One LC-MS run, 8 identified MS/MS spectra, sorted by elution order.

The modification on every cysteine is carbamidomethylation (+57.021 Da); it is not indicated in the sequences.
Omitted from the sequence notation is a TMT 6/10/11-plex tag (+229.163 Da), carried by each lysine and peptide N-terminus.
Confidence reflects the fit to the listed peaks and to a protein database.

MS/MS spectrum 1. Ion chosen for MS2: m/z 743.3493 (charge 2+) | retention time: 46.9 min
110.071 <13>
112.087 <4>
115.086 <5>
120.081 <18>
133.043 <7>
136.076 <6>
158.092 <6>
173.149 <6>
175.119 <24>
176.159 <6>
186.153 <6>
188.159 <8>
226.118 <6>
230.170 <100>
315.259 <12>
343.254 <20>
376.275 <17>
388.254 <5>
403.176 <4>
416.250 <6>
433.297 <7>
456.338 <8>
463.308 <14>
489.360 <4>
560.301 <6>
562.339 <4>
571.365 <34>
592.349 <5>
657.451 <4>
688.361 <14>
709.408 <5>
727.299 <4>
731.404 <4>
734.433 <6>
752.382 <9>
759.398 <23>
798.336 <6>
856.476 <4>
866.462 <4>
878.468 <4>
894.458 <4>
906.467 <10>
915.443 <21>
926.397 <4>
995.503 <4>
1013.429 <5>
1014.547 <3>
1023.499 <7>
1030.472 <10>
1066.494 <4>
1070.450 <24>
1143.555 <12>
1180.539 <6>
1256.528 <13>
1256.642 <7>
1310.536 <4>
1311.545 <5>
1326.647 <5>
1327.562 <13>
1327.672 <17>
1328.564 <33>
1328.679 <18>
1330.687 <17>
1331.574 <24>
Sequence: WGSQAFCNMR
Confidence: firm, 99%
Explained peaks:
110.071 <13> unassigned
112.087 <4> R-NH3 immonium
115.086 <5> unassigned
120.081 <18> F immonium
133.043 <7> C(cam) immonium
136.076 <6> unassigned
158.092 <6> y1-NH3
173.149 <6> unassigned
175.119 <24> y1
176.159 <6> unassigned
186.153 <6> unassigned
188.159 <8> unassigned
226.118 <6> unassigned
230.170 <100> whole tag
315.259 <12> unassigned
343.254 <20> unassigned
376.275 <17> unassigned
388.254 <5> a1
403.176 <4> y3-NH3
416.250 <6> b1
433.297 <7> unassigned
456.338 <8> unassigned
463.308 <14> unassigned
489.360 <4> unassigned
560.301 <6> b3
562.339 <4> unassigned
571.365 <34> unassigned
592.349 <5> unassigned
657.451 <4> unassigned
688.361 <14> b4
709.408 <5> unassigned
727.299 <4> y5
731.404 <4> a5
734.433 <6> unassigned
752.382 <9> unassigned
759.398 <23> b5
798.336 <6> y6
856.476 <4> unassigned
866.462 <4> unassigned
878.468 <4> a6
894.458 <4> unassigned
906.467 <10> b6
915.443 <21> unassigned
926.397 <4> y7
995.503 <4> unassigned
1013.429 <5> y8
1014.547 <3> unassigned
1023.499 <7> unassigned
1030.472 <10> unassigned
1066.494 <4> b7
1070.450 <24> y9
1143.555 <12> unassigned
1180.539 <6> b8
1256.528 <13> unassigned
1256.642 <7> unassigned
1310.536 <4> unassigned
1311.545 <5> unassigned
1326.647 <5> unassigned
1327.562 <13> unassigned
1327.672 <17> unassigned
1328.564 <33> unassigned
1328.679 <18> unassigned
1330.687 <17> unassigned
1331.574 <24> unassigned

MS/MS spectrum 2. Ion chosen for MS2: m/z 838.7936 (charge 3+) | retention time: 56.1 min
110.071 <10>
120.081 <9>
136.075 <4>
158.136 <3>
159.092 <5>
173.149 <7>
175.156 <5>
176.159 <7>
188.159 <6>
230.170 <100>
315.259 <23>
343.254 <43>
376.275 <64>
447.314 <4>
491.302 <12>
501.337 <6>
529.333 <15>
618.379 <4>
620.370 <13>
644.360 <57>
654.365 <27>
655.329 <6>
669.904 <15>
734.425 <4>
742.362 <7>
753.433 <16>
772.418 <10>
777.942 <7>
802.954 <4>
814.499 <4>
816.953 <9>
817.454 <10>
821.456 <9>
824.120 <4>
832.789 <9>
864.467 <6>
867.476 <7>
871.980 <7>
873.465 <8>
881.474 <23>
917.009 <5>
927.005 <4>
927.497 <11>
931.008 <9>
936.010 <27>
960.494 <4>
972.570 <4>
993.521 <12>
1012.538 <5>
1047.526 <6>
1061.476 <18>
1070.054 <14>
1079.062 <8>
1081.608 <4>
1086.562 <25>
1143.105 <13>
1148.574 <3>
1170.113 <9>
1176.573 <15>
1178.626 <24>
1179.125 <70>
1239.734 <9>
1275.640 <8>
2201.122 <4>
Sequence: LWDQTSSEVKEVYDK
Confidence: firm, 99%
Explained peaks:
110.071 <10> unassigned
120.081 <9> unassigned
136.075 <4> Y immonium
158.136 <3> unassigned
159.092 <5> W immonium
173.149 <7> unassigned
175.156 <5> unassigned
176.159 <7> unassigned
188.159 <6> unassigned
230.170 <100> whole tag
315.259 <23> a1
343.254 <43> b1
376.275 <64> y1
447.314 <4> unassigned
491.302 <12> y2
501.337 <6> a2
529.333 <15> b2
618.379 <4> unassigned
620.370 <13> y6 2+
644.360 <57> b3
654.365 <27> y3
655.329 <6> unassigned
669.904 <15> y7 2+
734.425 <4> y8 2+
742.362 <7> unassigned
753.433 <16> y4
772.418 <10> b4
777.942 <7> y9 2+
802.954 <4> unassigned
814.499 <4> unassigned
816.953 <9> b10 2+
817.454 <10> b10 2+ 13C
821.456 <9> y10 2+
824.120 <4> unassigned
832.789 <9> precursor-H2O 3+
864.467 <6> y5-H2O
867.476 <7> unassigned
871.980 <7> y11 2+
873.465 <8> b5
881.474 <23> b11 2+
917.009 <5> unassigned
927.005 <4> y12-H2O 2+
927.497 <11> y12-NH3 2+
931.008 <9> b12 2+
936.010 <27> y12 2+
960.494 <4> b6
972.570 <4> unassigned
993.521 <12> y13 2+
1012.538 <5> b13 2+
1047.526 <6> b7
1061.476 <18> unassigned
1070.054 <14> b14 2+
1079.062 <8> unassigned
1081.608 <4> unassigned
1086.562 <25> y14 2+
1143.105 <13> unassigned
1148.574 <3> a8
1170.113 <9> unassigned
1176.573 <15> b8
1178.626 <24> unassigned
1179.125 <70> unassigned
1239.734 <9> y6
1275.640 <8> b9
2201.122 <4> unassigned

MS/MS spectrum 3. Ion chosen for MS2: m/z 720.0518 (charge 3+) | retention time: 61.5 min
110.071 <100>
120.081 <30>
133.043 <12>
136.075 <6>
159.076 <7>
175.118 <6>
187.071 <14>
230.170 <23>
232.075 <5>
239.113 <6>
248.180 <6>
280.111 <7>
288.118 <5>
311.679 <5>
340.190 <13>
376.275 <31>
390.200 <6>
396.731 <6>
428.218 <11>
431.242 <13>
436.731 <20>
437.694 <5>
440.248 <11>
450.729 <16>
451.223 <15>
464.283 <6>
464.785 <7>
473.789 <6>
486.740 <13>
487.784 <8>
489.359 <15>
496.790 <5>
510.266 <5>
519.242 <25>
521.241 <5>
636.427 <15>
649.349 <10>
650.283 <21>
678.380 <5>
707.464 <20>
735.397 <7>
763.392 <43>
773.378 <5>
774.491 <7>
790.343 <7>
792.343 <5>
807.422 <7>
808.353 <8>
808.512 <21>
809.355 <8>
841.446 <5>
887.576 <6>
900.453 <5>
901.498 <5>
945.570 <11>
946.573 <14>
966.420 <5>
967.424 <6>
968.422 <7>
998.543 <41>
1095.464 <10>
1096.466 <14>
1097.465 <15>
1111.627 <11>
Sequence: TFGNNHFLPGASLMGPLR
Confidence: good, 90%
Explained peaks:
110.071 <100> H immonium
120.081 <30> F immonium
133.043 <12> unassigned
136.075 <6> unassigned
159.076 <7> unassigned
175.118 <6> y1
187.071 <14> unassigned
230.170 <23> whole tag
232.075 <5> unassigned
239.113 <6> unassigned
248.180 <6> unassigned
280.111 <7> unassigned
288.118 <5> unassigned
311.679 <5> unassigned
340.190 <13> unassigned
376.275 <31> unassigned
390.200 <6> unassigned
396.731 <6> unassigned
428.218 <11> unassigned
431.242 <13> unassigned
436.731 <20> unassigned
437.694 <5> unassigned
440.248 <11> unassigned
450.729 <16> b6 2+
451.223 <15> unassigned
464.283 <6> unassigned
464.785 <7> unassigned
473.789 <6> unassigned
486.740 <13> unassigned
487.784 <8> unassigned
489.359 <15> unassigned
496.790 <5> unassigned
510.266 <5> unassigned
519.242 <25> unassigned
521.241 <5> unassigned
636.427 <15> unassigned
649.349 <10> b4
650.283 <21> unassigned
678.380 <5> unassigned
707.464 <20> unassigned
735.397 <7> a5
763.392 <43> b5
773.378 <5> unassigned
774.491 <7> unassigned
790.343 <7> unassigned
792.343 <5> unassigned
807.422 <7> unassigned
808.353 <8> unassigned
808.512 <21> unassigned
809.355 <8> unassigned
841.446 <5> unassigned
887.576 <6> unassigned
900.453 <5> b6
901.498 <5> y9
945.570 <11> unassigned
946.573 <14> unassigned
966.420 <5> unassigned
967.424 <6> unassigned
968.422 <7> unassigned
998.543 <41> y10
1095.464 <10> unassigned
1096.466 <14> unassigned
1097.465 <15> unassigned
1111.627 <11> y11
Further peaks fit a co-eluting peptide: CEMASTGEVACFGEGIHTAFLK, charge 4, m/z 719.11; its peaks: 376.275 -> y1, 489.359 -> y2, 519.242 -> b2, 636.427 -> y3, 650.283 -> b3, 707.464 -> y4, 808.353 -> b5, 808.512 -> y5, 945.570 -> y6, 966.420 -> b7, 1095.464 -> b8

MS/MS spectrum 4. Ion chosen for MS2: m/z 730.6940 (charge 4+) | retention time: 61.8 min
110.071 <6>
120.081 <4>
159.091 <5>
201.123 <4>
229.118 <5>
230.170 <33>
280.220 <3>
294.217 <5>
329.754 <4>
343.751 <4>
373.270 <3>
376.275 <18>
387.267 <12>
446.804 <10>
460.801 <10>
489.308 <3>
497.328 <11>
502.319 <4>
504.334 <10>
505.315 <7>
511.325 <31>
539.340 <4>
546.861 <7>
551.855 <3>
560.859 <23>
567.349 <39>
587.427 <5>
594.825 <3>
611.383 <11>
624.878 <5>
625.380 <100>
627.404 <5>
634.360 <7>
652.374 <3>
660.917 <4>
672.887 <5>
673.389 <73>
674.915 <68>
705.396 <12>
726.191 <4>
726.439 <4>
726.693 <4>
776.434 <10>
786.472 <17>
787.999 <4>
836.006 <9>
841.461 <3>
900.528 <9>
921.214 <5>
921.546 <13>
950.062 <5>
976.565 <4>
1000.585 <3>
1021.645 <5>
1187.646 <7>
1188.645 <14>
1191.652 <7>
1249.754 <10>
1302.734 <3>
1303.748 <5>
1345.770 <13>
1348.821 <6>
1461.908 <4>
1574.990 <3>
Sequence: KVSFTVEVLLPDKAAEEK
Confidence: firm, 99%
Explained peaks:
110.071 <6> unassigned
120.081 <4> F immonium
159.091 <5> unassigned
201.123 <4> int(TV)
229.118 <5> int(VE)
230.170 <33> whole tag
280.220 <3> unassigned
294.217 <5> b1 2+
329.754 <4> unassigned
343.751 <4> b2 2+
373.270 <3> unassigned
376.275 <18> y1
387.267 <12> b3 2+
446.804 <10> unassigned
460.801 <10> b4 2+
489.308 <3> unassigned
497.328 <11> unassigned
502.319 <4> b5-H2O 2+
504.334 <10> unassigned
505.315 <7> y2
511.325 <31> b5 2+
539.340 <4> unassigned
546.861 <7> unassigned
551.855 <3> b6-H2O 2+
560.859 <23> b6 2+
567.349 <39> y6 2+
587.427 <5> b1
594.825 <3> unassigned
611.383 <11> unassigned
624.878 <5> unassigned
625.380 <100> b7 2+
627.404 <5> unassigned
634.360 <7> y3
652.374 <3> unassigned
660.917 <4> unassigned
672.887 <5> unassigned
673.389 <73> y8 2+
674.915 <68> b8 2+
705.396 <12> y4
726.191 <4> precursor-H2O 4+
726.439 <4> precursor-NH3 4+
726.693 <4> precursor-NH3 4+ 13C
776.434 <10> y5
786.472 <17> y10 2+
787.999 <4> b10 2+
836.006 <9> y11 2+
841.461 <3> int(PDKAAE)
900.528 <9> y12 2+
921.214 <5> unassigned
921.546 <13> unassigned
950.062 <5> y13 2+
976.565 <4> unassigned
1000.585 <3> y14 2+
1021.645 <5> b5
1187.646 <7> unassigned
1188.645 <14> unassigned
1191.652 <7> unassigned
1249.754 <10> b7
1302.734 <3> unassigned
1303.748 <5> unassigned
1345.770 <13> y8
1348.821 <6> b8
1461.908 <4> b9
1574.990 <3> b10

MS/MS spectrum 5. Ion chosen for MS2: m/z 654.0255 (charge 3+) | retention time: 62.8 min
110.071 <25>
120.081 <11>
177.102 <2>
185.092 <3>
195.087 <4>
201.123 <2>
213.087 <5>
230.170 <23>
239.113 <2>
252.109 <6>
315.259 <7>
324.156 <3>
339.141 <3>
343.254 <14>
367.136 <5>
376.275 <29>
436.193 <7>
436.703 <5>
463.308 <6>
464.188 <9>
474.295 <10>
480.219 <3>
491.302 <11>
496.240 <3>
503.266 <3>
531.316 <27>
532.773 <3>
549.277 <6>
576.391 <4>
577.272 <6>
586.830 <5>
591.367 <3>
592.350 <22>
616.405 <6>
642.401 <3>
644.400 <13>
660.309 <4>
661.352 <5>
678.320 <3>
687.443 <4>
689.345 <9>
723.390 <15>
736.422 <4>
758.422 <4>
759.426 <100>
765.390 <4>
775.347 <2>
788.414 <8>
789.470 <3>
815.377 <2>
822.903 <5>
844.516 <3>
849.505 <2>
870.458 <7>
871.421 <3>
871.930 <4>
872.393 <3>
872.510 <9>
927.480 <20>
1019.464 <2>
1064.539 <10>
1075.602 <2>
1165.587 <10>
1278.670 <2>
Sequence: EGSWVPPELCLSK
Confidence: good, 90%
Explained peaks:
110.071 <25> unassigned
120.081 <11> unassigned
177.102 <2> unassigned
185.092 <3> unassigned
195.087 <4> unassigned
201.123 <2> unassigned
213.087 <5> unassigned
230.170 <23> whole tag
239.113 <2> unassigned
252.109 <6> unassigned
315.259 <7> unassigned
324.156 <3> unassigned
339.141 <3> unassigned
343.254 <14> unassigned
367.136 <5> unassigned
376.275 <29> y1
436.193 <7> unassigned
436.703 <5> unassigned
463.308 <6> y2
464.188 <9> unassigned
474.295 <10> unassigned
480.219 <3> unassigned
491.302 <11> unassigned
496.240 <3> unassigned
503.266 <3> b3
531.316 <27> unassigned
532.773 <3> unassigned
549.277 <6> unassigned
576.391 <4> y3
577.272 <6> unassigned
586.830 <5> y8 2+
591.367 <3> unassigned
592.350 <22> unassigned
616.405 <6> unassigned
642.401 <3> unassigned
644.400 <13> unassigned
660.309 <4> unassigned
661.352 <5> a4
678.320 <3> unassigned
687.443 <4> unassigned
689.345 <9> b4
723.390 <15> unassigned
736.422 <4> y4
758.422 <4> unassigned
759.426 <100> unassigned
765.390 <4> unassigned
775.347 <2> unassigned
788.414 <8> b5
789.470 <3> unassigned
815.377 <2> unassigned
822.903 <5> unassigned
844.516 <3> unassigned
849.505 <2> y5
870.458 <7> unassigned
871.421 <3> unassigned
871.930 <4> unassigned
872.393 <3> unassigned
872.510 <9> unassigned
927.480 <20> unassigned
1019.464 <2> unassigned
1064.539 <10> unassigned
1075.602 <2> y7
1165.587 <10> unassigned
1278.670 <2> unassigned
Further peaks fit a co-eluting peptide: IMGLDLPDGGHLTHGFMTDK, charge 4, m/z 654.09; its peaks: 474.295 -> b2, 491.302 -> y2, 531.316 -> b3, 592.350 -> y3, 644.400 -> b4, 723.390 -> y4, 759.426 -> b5, 870.458 -> y5, 872.510 -> b6, 927.480 -> y6, 1064.539 -> y7, 1165.587 -> y8, 1278.670 -> y9

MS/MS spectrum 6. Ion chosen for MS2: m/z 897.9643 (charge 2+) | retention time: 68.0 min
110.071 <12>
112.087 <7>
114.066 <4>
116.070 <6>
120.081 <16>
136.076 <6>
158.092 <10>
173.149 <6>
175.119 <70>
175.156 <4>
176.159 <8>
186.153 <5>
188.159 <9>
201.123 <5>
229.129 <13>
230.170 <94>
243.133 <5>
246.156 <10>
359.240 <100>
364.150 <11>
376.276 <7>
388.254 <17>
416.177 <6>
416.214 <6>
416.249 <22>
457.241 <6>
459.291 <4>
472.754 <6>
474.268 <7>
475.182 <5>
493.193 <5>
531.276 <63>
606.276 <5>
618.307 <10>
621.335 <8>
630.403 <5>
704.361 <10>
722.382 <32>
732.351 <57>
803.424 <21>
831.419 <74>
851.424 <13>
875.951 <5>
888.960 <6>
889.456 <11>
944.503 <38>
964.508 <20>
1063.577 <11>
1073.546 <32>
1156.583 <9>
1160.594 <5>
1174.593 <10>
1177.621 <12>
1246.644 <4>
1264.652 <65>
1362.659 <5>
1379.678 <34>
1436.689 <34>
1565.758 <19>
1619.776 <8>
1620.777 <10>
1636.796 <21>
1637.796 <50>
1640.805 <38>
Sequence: WDSNVIETFDIAR
Confidence: firm, 99%
Explained peaks:
110.071 <12> unassigned
112.087 <7> R-NH3 immonium
114.066 <4> unassigned
116.070 <6> unassigned
120.081 <16> F immonium
136.076 <6> unassigned
158.092 <10> y1-NH3
173.149 <6> unassigned
175.119 <70> y1
175.156 <4> unassigned
176.159 <8> unassigned
186.153 <5> unassigned
188.159 <9> unassigned
201.123 <5> unassigned
229.129 <13> y2-NH3
230.170 <94> whole tag
243.133 <5> int(IE)
246.156 <10> y2
359.240 <100> y3
364.150 <11> int(TFD)
376.276 <7> unassigned
388.254 <17> a1
416.177 <6> int(DSNV)
416.214 <6> unassigned
416.249 <22> b1
457.241 <6> y4-NH3
459.291 <4> unassigned
472.754 <6> unassigned
474.268 <7> y4
475.182 <5> unassigned
493.193 <5> int(ETFD)
531.276 <63> b2
606.276 <5> unassigned
618.307 <10> b3
621.335 <8> y5
630.403 <5> unassigned
704.361 <10> a4
722.382 <32> y6
732.351 <57> b4
803.424 <21> a5
831.419 <74> b5
851.424 <13> y7
875.951 <5> unassigned
888.960 <6> precursor-H2O 2+
889.456 <11> precursor-NH3 2+
944.503 <38> b6
964.508 <20> y8
1063.577 <11> y9
1073.546 <32> b7
1156.583 <9> b8-H2O
1160.594 <5> y10-NH3
1174.593 <10> b8
1177.621 <12> y10
1246.644 <4> y11-H2O
1264.652 <65> y11
1362.659 <5> y12-NH3
1379.678 <34> y12
1436.689 <34> b10
1565.758 <19> unassigned
1619.776 <8> unassigned
1620.777 <10> unassigned
1636.796 <21> unassigned
1637.796 <50> unassigned
1640.805 <38> unassigned

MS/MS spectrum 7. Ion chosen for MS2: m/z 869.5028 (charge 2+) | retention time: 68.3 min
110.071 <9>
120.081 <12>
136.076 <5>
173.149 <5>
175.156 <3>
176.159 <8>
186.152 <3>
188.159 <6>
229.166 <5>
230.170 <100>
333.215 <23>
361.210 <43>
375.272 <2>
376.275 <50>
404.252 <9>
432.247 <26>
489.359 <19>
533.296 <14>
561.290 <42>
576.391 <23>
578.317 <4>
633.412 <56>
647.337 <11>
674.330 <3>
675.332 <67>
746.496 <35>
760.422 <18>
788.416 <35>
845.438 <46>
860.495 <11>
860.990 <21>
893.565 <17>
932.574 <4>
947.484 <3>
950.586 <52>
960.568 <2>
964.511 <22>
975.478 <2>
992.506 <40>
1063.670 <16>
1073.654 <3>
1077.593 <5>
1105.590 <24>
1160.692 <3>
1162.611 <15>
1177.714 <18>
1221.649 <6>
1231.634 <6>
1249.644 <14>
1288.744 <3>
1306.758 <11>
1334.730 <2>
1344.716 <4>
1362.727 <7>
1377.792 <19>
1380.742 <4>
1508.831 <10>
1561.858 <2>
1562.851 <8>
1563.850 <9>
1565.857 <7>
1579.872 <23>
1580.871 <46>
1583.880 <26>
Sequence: MAENLGFLGSLK
Confidence: firm, 99%
Explained peaks:
110.071 <9> unassigned
120.081 <12> F immonium
136.076 <5> unassigned
173.149 <5> unassigned
175.156 <3> unassigned
176.159 <8> unassigned
186.152 <3> unassigned
188.159 <6> unassigned
229.166 <5> unassigned
230.170 <100> whole tag
333.215 <23> a1
361.210 <43> b1
375.272 <2> unassigned
376.275 <50> y1
404.252 <9> a2
432.247 <26> b2
489.359 <19> y2
533.296 <14> a3
561.290 <42> b3
576.391 <23> y3
578.317 <4> unassigned
633.412 <56> y4
647.337 <11> a4
674.330 <3> unassigned
675.332 <67> b4
746.496 <35> y5
760.422 <18> a5
788.416 <35> b5
845.438 <46> b6
860.495 <11> precursor-H2O 2+
860.990 <21> precursor-NH3 2+
893.565 <17> y6
932.574 <4> y7-H2O
947.484 <3> unassigned
950.586 <52> y7
960.568 <2> unassigned
964.511 <22> a7
975.478 <2> b7-NH3
992.506 <40> b7
1063.670 <16> y8
1073.654 <3> unassigned
1077.593 <5> a8
1105.590 <24> b8
1160.692 <3> y9-NH3
1162.611 <15> b9
1177.714 <18> y9
1221.649 <6> a10
1231.634 <6> b10-H2O
1249.644 <14> b10
1288.744 <3> y10-H2O
1306.758 <11> y10
1334.730 <2> a11
1344.716 <4> b11-H2O
1362.727 <7> b11
1377.792 <19> y11
1380.742 <4> unassigned
1508.831 <10> unassigned
1561.858 <2> unassigned
1562.851 <8> unassigned
1563.850 <9> unassigned
1565.857 <7> unassigned
1579.872 <23> unassigned
1580.871 <46> unassigned
1583.880 <26> unassigned

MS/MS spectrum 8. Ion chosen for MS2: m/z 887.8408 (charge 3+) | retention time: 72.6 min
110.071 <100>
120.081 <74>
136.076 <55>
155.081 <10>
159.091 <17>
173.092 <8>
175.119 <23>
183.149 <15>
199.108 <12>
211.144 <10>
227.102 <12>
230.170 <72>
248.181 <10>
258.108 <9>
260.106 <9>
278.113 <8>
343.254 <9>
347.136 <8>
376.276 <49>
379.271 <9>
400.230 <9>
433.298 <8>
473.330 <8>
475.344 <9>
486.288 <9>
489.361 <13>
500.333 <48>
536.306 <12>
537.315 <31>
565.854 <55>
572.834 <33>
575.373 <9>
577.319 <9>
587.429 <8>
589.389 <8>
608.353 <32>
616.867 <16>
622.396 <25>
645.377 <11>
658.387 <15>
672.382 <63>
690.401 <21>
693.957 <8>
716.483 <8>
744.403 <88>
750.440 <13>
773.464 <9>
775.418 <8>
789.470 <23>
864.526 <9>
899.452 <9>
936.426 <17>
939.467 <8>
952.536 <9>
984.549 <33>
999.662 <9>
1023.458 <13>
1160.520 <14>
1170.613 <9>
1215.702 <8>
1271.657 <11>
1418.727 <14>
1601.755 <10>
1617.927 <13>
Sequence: KVALEMLFTGEPISAQEALR
Confidence: good, 90%
Explained peaks:
110.071 <100> unassigned
120.081 <74> F immonium
136.076 <55> unassigned
155.081 <10> unassigned
159.091 <17> unassigned
173.092 <8> unassigned
175.119 <23> y1
183.149 <15> unassigned
199.108 <12> unassigned
211.144 <10> unassigned
227.102 <12> unassigned
230.170 <72> whole tag
248.181 <10> unassigned
258.108 <9> unassigned
260.106 <9> unassigned
278.113 <8> unassigned
343.254 <9> unassigned
347.136 <8> unassigned
376.276 <49> unassigned
379.271 <9> b3 2+
400.230 <9> unassigned
433.298 <8> unassigned
473.330 <8> unassigned
475.344 <9> unassigned
486.288 <9> unassigned
489.361 <13> unassigned
500.333 <48> b5 2+
536.306 <12> unassigned
537.315 <31> unassigned
565.854 <55> b6 2+
572.834 <33> unassigned
575.373 <9> unassigned
577.319 <9> unassigned
587.429 <8> b1
589.389 <8> unassigned
608.353 <32> unassigned
616.867 <16> unassigned
622.396 <25> b7 2+
645.377 <11> unassigned
658.387 <15> unassigned
672.382 <63> unassigned
690.401 <21> unassigned
693.957 <8> unassigned
716.483 <8> unassigned
744.403 <88> unassigned
750.440 <13> unassigned
773.464 <9> unassigned
775.418 <8> unassigned
789.470 <23> unassigned
864.526 <9> unassigned
899.452 <9> unassigned
936.426 <17> unassigned
939.467 <8> unassigned
952.536 <9> unassigned
984.549 <33> y9
999.662 <9> b5
1023.458 <13> unassigned
1160.520 <14> unassigned
1170.613 <9> y11
1215.702 <8> unassigned
1271.657 <11> y12
1418.727 <14> y13
1601.755 <10> unassigned
1617.927 <13> unassigned

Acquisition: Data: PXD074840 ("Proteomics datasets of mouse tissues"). The biological material was derived from Mus musculus. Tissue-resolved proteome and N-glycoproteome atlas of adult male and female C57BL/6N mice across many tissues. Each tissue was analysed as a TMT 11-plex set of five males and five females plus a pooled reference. Experimental condition: strain: C57BL/6N; sex: male and female mixed in TMT set. The enzyme used for digestion was trypsin. Peptides were fragmented with HCD and the spectra were recorded on Orbitrap Exploris 240.